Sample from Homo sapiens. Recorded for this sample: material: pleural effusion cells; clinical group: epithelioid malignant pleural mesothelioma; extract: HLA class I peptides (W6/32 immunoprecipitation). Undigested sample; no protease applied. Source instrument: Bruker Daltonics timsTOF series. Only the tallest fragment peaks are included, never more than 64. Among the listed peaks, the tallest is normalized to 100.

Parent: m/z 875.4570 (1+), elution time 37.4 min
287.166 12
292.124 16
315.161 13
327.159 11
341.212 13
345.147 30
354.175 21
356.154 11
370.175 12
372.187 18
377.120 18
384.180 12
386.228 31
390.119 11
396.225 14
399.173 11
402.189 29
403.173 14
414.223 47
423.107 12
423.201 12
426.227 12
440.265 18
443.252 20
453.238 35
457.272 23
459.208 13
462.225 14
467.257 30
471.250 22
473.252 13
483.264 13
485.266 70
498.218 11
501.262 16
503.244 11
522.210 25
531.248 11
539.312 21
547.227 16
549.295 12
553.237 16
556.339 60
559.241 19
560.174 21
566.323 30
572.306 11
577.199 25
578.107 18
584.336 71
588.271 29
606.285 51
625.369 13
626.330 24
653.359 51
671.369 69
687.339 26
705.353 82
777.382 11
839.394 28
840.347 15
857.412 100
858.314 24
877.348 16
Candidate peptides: {"VAVGSGLSW": "very strong"}
Mods: none
Explained intensity: 42%
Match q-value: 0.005
Source protein: Nucleoporin Nup37 (NUP37, Q8NFH4)
Residues: 296-304
Neutral mass: 874.450 Da
Order not shown by the fragments: V1-A2, G4-S5
Fragment matches:
292.124	y2+
462.225	y4+
606.285	y6+
705.353	y7+
414.223	b5+
471.250	b6+
584.336	b7+
671.369	b8+
531.248	y5-H2O+
588.271	y6-H2O+
687.339	y7-H2O+
396.225	b5-H2O+
453.238	b6-H2O+
566.323	b7-H2O+
653.359	b8-H2O+
443.252	a6+
556.339	a7+
315.161	internal AVGS